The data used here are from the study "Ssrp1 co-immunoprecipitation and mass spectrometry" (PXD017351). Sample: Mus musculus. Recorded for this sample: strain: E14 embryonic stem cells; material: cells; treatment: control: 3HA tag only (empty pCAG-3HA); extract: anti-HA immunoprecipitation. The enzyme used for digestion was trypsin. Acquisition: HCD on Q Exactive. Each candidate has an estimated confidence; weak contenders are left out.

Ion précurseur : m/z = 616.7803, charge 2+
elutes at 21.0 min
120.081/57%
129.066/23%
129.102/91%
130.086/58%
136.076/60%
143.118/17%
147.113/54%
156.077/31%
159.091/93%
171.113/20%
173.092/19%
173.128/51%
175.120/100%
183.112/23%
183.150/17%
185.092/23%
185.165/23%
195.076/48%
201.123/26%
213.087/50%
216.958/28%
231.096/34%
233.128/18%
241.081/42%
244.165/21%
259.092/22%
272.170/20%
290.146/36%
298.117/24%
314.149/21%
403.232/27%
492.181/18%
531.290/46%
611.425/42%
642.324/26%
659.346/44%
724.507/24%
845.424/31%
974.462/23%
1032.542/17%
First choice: EEEWQQIDR
ID confidence: 99%
Next best: none close
Explained intensity: 36% | Protein match: Lamina-associated polypeptide 2, isoforms alpha/zeta (Tmpo, Q61033) | Species: Mus musculus | Observed mass: 1231.546 Da | Specificity: one end was not made by the enzyme
Assigned peaks:
| m/z | ion |
|---|---|
| 175.120 | y1 |
| 290.146 | y2 |
| 403.232 | y3 |
| 531.290 | y4 |
| 659.346 | y5 |
| 845.424 | y6 |
| 974.462 | y7 |
| 259.092 | b2 |
| 642.324 | y5-NH3 |
| 241.081 | b2-H2O |
| 231.096 | a2 |
| 159.091 | W immonium |